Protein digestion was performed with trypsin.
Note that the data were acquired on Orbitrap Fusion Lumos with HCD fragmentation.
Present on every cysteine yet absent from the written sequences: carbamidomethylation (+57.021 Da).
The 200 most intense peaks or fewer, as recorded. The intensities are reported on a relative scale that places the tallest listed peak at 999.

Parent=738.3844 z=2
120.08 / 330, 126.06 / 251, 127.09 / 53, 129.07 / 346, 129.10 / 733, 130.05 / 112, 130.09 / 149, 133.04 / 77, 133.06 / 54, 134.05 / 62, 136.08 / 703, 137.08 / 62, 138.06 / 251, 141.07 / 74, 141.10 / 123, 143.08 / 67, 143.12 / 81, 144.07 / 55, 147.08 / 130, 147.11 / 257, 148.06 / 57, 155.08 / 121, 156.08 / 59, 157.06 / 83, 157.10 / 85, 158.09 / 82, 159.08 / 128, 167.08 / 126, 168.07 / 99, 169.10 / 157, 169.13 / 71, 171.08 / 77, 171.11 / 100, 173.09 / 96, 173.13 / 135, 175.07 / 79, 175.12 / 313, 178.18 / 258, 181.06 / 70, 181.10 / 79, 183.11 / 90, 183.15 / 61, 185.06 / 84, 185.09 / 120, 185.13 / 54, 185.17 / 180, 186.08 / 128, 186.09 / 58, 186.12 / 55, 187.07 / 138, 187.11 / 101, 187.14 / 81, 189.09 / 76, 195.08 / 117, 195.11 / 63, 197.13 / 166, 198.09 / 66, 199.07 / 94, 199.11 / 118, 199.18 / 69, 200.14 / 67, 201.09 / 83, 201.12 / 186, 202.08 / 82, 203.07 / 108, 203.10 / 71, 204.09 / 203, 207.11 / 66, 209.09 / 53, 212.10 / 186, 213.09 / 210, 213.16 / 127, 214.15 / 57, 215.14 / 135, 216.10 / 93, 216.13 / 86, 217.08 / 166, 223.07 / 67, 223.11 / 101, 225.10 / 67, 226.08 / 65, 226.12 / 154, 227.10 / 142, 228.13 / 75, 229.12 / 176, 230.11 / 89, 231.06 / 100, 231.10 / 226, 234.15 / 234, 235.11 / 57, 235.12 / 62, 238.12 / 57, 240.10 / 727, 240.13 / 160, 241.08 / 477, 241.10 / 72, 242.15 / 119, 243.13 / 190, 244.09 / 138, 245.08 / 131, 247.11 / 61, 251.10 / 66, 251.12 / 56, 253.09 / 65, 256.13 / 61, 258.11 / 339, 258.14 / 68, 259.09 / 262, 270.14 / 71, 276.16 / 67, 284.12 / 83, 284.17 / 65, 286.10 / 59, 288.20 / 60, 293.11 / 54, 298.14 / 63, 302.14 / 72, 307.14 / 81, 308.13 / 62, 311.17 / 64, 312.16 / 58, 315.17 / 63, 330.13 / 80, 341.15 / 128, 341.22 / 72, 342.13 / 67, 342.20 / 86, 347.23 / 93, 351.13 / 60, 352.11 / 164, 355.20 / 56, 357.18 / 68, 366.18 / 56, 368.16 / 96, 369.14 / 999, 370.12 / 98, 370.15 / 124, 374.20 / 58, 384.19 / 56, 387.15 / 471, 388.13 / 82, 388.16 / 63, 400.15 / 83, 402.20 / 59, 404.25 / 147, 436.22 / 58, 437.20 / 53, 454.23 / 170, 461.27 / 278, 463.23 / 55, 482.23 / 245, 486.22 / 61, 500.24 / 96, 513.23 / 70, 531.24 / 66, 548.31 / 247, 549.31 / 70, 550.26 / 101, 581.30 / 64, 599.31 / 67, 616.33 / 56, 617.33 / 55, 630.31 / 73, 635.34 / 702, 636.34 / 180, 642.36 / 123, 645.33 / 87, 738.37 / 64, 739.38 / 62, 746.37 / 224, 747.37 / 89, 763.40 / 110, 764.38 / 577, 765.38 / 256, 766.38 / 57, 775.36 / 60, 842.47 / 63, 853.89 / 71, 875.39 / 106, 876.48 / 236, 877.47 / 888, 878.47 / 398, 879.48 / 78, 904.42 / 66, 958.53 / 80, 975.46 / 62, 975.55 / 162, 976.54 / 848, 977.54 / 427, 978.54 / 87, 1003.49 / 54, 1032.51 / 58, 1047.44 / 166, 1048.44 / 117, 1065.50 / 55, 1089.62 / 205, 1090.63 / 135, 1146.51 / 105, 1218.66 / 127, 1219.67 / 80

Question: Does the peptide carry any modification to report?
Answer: Yes. Reportable: deamidation on Q3 and deamidation on Q7.

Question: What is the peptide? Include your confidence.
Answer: EQQ(+0.98)IVIQ(+0.98)SSGGLSK
Confidence in the match: high
Next best: none

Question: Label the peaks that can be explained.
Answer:
147.11 y1
234.15 y2
347.23 y3
404.25 y4
461.27 y5
548.31 y6
635.34 y7
764.38 y8
877.47 y9
976.54 y10
1089.62 y11
1218.66 y12
258.11 b2
387.15 b3
500.24 b4
599.31 b5
129.10 y1-H2O
130.09 y1-NH3
216.13 y2-H2O
617.33 y7-H2O
746.37 y8-H2O
240.10 b2-H2O
241.08 b2-NH3
369.14 b3-H2O
370.12 b3-NH3
482.23 b4-H2O
581.30 b5-H2O
230.11 a2
143.12 int GL-CO
147.08 int SS-CO
157.06 int SS-H2O
171.11 int GL
173.13 int LS-CO
175.07 int SS
183.11 int LS-H2O
185.17 int IV-CO
189.09 int Q(+0.98)S-CO
199.07 int Q(+0.98)S-H2O
201.12 int LS
202.08 int SGG
213.16 int IV
215.14 int Q(+0.98)I-CO
217.08 int Q(+0.98)S
228.13 int GGL
240.13 int GLS-H2O
243.13 int Q(+0.98)I
258.14 int GLS
315.17 int SGGL
342.20 int Q(+0.98)IV
241.10 b2-H2O iso1
388.16 b3 iso1
549.31 y6 iso1
636.34 y7 iso1
747.37 y8-H2O iso1
765.38 y8 iso1
766.38 y8 iso2
878.47 y9 iso1
879.48 y9 iso2
977.54 y10 iso1
978.54 y10 iso2
1090.63 y11 iso1
1219.67 y12 iso1